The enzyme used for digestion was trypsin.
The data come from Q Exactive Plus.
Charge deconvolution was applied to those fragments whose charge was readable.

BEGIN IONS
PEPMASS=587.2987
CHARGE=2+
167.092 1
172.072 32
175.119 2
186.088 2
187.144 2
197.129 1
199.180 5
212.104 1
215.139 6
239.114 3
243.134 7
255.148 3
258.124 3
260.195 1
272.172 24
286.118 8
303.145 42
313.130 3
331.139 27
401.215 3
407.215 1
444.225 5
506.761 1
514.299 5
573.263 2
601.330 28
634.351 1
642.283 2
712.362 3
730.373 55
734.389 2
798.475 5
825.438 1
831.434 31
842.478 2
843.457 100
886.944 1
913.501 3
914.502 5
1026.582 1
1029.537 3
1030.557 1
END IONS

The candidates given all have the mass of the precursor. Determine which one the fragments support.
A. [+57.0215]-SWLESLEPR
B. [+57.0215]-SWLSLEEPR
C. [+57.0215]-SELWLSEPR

Option: A; peptide: [+57.0215]-SWLESLEPR. Ion types: b and y; matched: 11 for A, 8 for B and 6 for C.

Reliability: 85%
Fragment matches: y1 = 175.119, y2 = 272.172, y3 = 401.215, y4 = 514.299, y5 = 601.330, y6 = 730.373, y7 = 843.457, y8 = 1029.537, b2 = 331.139, b3 = 444.225, b4 = 573.263, y2-NH3 = 255.148, y6-H2O = 712.362, y8-NH3^2 = 506.761, b2-H2O = 313.130, b5-H2O = 642.283, a2 = 303.145, int(LE-CO) = 215.139, int(LE) = 243.134